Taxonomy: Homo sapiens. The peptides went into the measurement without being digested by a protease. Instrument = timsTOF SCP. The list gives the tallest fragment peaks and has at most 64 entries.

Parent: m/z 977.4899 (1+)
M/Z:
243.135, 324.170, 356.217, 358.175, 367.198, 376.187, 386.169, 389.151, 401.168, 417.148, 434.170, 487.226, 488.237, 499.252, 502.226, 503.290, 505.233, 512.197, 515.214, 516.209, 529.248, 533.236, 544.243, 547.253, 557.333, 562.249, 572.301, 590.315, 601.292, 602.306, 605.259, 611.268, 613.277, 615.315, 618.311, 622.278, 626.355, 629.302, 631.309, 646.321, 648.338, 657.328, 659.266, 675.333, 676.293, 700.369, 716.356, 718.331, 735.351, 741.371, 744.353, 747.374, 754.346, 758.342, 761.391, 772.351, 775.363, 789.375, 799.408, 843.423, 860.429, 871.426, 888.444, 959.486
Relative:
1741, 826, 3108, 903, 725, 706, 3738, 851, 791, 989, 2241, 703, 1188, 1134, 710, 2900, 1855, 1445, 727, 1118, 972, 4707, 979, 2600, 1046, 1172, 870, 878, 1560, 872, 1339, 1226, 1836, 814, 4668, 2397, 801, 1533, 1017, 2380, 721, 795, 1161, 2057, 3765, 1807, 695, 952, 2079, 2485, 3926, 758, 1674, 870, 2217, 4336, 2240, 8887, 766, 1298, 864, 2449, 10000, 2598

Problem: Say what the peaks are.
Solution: 622.278: y6+, 243.135: b2+ +LE, 356.217: b3+ +I, 503.290: b4+ +F, 618.311: b5+ +D, 675.333: b6+ +G, 789.375: b7+ +N, 888.444: b8+ +V, 605.259: y6-NH3+, 657.328: b6-H2O+, 772.351: b7-NH3+, 590.315: a5+, 761.391: a7+, 959.486: precursor-H2O+, 376.187: internal IFD, 386.169: internal DGNV, 434.170: internal FDGN, 505.233: internal EIFD

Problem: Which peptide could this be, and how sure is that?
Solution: LEIFDGNVA
Probability: 99%

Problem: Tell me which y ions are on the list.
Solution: y6.

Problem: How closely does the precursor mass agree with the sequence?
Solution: A theoretical m/z of 977.4938 puts the error at -4.0 ppm.

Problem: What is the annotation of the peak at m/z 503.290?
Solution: At m/z 503.290 the ion is b4+, which denotes the first 4 residues (LEIF), charge 1+.